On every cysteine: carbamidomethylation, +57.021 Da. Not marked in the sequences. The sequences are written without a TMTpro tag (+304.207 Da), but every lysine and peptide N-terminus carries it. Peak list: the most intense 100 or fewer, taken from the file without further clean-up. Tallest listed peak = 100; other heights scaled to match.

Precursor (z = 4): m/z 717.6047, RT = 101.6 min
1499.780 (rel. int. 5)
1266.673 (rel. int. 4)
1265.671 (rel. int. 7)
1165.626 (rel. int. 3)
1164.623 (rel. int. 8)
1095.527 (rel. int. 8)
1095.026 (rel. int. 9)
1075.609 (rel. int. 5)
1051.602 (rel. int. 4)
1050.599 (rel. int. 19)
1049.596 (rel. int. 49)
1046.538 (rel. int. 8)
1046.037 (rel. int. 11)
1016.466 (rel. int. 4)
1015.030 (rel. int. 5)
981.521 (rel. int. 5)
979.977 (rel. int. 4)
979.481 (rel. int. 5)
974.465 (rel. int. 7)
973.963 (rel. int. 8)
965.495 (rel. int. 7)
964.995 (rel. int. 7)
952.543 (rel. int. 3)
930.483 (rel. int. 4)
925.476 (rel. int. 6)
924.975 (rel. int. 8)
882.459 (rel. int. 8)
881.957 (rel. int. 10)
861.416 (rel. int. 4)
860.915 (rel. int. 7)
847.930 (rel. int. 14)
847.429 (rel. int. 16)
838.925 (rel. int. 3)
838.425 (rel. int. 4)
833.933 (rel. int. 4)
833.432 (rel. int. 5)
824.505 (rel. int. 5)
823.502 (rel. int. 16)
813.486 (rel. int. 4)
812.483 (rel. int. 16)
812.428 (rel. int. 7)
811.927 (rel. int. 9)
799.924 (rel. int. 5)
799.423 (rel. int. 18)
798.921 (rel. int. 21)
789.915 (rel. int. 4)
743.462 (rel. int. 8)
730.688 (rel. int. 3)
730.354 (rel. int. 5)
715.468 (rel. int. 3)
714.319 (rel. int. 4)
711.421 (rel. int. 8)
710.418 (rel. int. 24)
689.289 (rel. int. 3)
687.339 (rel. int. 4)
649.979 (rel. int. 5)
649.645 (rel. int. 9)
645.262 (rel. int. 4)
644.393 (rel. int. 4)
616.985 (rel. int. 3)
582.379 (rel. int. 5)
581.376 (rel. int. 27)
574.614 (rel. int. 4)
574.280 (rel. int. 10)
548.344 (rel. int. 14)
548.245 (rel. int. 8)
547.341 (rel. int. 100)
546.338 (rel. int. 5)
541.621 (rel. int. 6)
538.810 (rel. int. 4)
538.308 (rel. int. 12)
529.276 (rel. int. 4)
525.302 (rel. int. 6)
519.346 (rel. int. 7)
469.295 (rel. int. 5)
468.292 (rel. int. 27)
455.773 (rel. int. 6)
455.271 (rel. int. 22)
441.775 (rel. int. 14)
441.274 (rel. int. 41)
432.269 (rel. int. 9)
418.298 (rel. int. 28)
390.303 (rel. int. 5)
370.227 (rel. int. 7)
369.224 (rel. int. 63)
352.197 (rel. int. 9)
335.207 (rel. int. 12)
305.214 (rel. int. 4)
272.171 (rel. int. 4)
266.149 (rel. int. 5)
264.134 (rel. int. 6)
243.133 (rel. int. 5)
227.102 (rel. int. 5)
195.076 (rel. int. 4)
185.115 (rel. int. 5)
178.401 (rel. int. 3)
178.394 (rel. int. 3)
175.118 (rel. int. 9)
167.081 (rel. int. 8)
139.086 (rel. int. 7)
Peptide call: LEPVS[Phospho]PPS[Phospho]PPHTDPELELVPPR, probability 99%
Mods: phosphorylation on S5 and phosphorylation on S8
Calculated mass: 2866.3880 Da
Error: +0.6 ppm
Explained intensity: 66%
Bond coverage: 18 of 21
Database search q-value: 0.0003
Source protein: Nuclear receptor corepressor 2 (NCOR2, Q9Y618)
Protein positions: 145-166
Measured neutral mass: 2866.390 Da
Peak identities:
* 175.12 = y1+
* 185.12 = y3++
* 227.10 = internal EP
* 243.13 = internal EL
* 272.17 = y2+
* 305.21 = cleaved tag
* 352.20 = y3-NH3+
* 369.22 = y3+
* 370.23 = y3+ iso1
* 390.30 = a1+
* 418.30 = b1+
* 468.29 = y4+
* 469.30 = y4+ iso1
* 519.35 = a2+
* 525.30 = y9++
* 547.34 = b2+
* 548.25 = internal PPHTD
* 548.34 = b2+ iso1
* 581.38 = y5+
* 582.38 = y5+ iso1
* 644.39 = b3+
* 710.42 = y6+
* 711.42 = y6+ iso1
* 715.47 = a4+
* 743.46 = b4+
* 789.92 = y14-H2O++
* 798.92 = y14++
* 799.42 = y14++ iso1
* 799.92 = y14++ iso2
* 812.48 = b5-H3PO4+
* 813.49 = b5-H3PO4+ iso1
* 823.50 = y7+
* 824.51 = y7+ iso1
* 833.43 = y15-H3PO4++
* 833.93 = y15-H3PO4++ iso1
* 860.92 = b13-H3PO4++
* 861.42 = b13-H3PO4++ iso1
* 881.96 = y16-H3PO4++
* 882.46 = y16-H3PO4++ iso1
* 930.48 = y17-H3PO4++
* 952.54 = y8+
* 973.96 = b15-H3PO4++
* 974.47 = b15-H3PO4++ iso1
* 979.48 = y17++
* 979.98 = y17++ iso1
* 1049.60 = y9+
* 1050.60 = y9+ iso1
* 1051.60 = y9+ iso2
* 1095.03 = b17-H3PO4++
* 1095.53 = b17-H3PO4++ iso1
* 1164.62 = y10+
* 1165.63 = y10+ iso1
* 1265.67 = y11+
* 1266.67 = y11+ iso1
* 1499.78 = y13+

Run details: The biological material was derived from Homo sapiens. The digesting enzyme was trypsin. Spectra were acquired by HCD fragmentation; the instrument was Orbitrap Fusion Lumos.